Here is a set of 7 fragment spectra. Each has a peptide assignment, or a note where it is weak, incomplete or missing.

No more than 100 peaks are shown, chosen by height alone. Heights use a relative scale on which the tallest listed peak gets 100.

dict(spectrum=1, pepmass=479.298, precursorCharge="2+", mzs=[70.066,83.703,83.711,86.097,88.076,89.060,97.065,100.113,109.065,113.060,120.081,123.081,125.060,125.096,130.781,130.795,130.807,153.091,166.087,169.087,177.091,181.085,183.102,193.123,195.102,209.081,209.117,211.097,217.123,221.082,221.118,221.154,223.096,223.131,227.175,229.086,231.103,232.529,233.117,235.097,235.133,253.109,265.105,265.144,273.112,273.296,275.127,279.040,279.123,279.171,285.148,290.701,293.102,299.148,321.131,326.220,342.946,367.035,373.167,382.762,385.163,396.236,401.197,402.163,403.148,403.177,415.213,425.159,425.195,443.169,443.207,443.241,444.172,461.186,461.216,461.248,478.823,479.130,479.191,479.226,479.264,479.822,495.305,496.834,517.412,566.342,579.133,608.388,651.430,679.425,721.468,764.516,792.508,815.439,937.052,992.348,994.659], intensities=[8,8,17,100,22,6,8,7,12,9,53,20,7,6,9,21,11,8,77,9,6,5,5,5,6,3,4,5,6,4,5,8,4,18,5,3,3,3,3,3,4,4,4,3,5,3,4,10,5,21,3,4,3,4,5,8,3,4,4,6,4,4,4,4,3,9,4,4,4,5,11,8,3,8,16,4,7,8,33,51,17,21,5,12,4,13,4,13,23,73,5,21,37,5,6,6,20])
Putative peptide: unidentified

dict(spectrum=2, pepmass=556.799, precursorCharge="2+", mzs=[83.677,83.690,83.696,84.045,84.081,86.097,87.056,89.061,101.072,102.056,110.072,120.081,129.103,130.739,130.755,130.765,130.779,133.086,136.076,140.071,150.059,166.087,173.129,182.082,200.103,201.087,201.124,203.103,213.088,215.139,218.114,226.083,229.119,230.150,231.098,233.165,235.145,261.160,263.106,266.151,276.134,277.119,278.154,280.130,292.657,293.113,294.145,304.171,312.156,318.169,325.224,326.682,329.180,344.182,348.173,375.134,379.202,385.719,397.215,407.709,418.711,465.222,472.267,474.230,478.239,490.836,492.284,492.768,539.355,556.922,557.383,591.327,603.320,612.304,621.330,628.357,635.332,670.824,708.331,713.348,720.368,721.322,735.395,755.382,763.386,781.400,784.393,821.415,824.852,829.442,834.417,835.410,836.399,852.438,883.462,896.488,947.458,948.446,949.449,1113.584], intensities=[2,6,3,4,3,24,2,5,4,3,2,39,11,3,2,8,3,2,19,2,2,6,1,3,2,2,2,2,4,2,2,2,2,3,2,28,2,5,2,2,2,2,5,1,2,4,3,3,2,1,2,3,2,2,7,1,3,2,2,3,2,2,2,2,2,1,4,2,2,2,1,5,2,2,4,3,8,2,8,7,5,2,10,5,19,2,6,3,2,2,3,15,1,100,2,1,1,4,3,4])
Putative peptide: unassigned

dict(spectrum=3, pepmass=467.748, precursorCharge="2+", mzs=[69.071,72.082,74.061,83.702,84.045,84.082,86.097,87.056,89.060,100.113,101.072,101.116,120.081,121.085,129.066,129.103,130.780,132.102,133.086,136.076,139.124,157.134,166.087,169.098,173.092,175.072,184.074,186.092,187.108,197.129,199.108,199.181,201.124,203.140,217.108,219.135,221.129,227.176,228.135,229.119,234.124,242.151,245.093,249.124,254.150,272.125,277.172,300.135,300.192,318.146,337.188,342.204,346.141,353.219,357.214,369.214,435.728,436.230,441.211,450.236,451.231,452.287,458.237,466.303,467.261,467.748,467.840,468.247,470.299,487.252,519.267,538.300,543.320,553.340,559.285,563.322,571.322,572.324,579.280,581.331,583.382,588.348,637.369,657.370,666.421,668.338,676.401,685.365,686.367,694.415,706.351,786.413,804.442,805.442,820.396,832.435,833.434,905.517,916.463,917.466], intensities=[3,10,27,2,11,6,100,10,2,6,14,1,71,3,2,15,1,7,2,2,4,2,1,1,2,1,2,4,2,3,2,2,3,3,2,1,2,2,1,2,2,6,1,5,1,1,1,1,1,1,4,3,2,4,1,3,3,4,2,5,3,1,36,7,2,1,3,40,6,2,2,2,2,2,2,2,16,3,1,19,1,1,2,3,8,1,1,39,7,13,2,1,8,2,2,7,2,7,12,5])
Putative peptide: not identified

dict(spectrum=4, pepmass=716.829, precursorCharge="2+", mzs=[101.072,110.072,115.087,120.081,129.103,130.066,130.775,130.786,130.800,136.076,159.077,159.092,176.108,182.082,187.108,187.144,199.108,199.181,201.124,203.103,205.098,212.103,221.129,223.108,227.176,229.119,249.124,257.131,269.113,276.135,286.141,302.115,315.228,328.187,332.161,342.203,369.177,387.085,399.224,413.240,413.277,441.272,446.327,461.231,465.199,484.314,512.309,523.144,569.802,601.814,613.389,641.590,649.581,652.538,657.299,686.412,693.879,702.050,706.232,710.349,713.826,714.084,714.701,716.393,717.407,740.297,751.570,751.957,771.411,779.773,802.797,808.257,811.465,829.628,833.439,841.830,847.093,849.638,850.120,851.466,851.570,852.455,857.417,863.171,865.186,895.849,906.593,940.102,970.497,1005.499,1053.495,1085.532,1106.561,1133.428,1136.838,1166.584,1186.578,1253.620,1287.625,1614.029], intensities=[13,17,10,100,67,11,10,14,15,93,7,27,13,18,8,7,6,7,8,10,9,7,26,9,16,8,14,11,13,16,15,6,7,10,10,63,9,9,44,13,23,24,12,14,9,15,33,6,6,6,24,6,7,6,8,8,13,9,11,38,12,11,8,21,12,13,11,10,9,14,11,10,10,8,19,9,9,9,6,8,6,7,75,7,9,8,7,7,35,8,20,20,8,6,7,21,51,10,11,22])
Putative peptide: no peptide assigned

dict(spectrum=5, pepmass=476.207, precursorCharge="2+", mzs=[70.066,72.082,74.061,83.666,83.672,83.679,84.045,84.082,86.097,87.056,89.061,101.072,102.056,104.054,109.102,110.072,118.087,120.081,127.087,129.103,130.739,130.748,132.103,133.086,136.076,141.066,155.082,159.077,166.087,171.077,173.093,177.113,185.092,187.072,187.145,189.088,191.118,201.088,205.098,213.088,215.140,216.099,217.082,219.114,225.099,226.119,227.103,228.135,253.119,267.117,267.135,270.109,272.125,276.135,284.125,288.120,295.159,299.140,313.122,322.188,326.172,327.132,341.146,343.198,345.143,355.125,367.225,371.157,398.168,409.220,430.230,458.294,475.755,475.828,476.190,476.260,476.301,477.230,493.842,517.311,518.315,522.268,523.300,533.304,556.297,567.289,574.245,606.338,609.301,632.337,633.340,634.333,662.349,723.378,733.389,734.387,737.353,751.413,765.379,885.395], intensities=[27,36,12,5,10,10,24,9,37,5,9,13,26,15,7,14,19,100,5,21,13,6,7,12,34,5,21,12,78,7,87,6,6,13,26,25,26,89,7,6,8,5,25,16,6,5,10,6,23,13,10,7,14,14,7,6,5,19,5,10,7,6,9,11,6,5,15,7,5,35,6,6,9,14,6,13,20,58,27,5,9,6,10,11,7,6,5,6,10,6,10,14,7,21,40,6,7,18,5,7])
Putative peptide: SEAGPDQTF [favoured, 70%]
Peaks accounted for:
- 120.08: Imm-F
- 166.09: y1
- 70.07: Imm-P
- 102.06: Imm-E
- 217.08: b2
- 189.09: a2
- 84.05: Imm-E-H2O
- 101.07: Imm-Q
- 74.06: Imm-T
- 267.14: y2
- 270.11: b3-H2O
- 345.14: b4
- 288.12: b3
- 327.13: b4-H2O

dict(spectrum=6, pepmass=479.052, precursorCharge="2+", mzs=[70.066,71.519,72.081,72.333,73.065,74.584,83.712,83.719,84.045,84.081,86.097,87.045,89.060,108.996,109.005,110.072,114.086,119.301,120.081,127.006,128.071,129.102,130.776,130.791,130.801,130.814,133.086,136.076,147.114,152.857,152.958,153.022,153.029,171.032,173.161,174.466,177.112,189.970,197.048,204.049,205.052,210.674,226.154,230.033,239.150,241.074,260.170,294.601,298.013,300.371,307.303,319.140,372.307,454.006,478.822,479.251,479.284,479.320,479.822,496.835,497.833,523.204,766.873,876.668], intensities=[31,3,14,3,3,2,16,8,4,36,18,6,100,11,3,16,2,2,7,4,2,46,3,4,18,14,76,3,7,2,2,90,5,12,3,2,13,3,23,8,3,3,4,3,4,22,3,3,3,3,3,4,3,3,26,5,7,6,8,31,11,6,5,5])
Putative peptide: unidentified

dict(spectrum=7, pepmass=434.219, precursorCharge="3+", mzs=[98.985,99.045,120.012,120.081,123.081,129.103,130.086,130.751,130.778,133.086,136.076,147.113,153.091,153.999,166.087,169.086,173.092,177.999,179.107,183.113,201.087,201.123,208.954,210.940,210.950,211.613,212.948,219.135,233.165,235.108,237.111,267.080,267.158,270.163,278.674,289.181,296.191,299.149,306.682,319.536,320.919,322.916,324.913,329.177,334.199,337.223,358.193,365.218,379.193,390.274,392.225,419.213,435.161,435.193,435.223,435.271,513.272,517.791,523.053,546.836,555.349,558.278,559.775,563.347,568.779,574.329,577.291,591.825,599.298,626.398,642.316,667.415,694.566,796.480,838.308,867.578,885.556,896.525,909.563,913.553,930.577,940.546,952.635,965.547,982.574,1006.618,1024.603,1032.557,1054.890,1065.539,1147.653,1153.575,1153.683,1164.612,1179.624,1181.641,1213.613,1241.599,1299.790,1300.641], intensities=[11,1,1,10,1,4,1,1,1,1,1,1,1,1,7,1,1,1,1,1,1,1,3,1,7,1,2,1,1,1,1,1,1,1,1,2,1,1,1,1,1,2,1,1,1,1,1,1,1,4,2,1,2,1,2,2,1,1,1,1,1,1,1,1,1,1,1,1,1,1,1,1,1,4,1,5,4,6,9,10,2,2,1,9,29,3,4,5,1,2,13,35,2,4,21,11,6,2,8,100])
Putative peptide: unidentified

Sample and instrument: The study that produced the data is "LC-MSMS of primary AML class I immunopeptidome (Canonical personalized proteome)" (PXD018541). Sample from Homo sapiens. Which protease was used? None; the peptides were measured undigested. Note that the instrument was Q Exactive HF.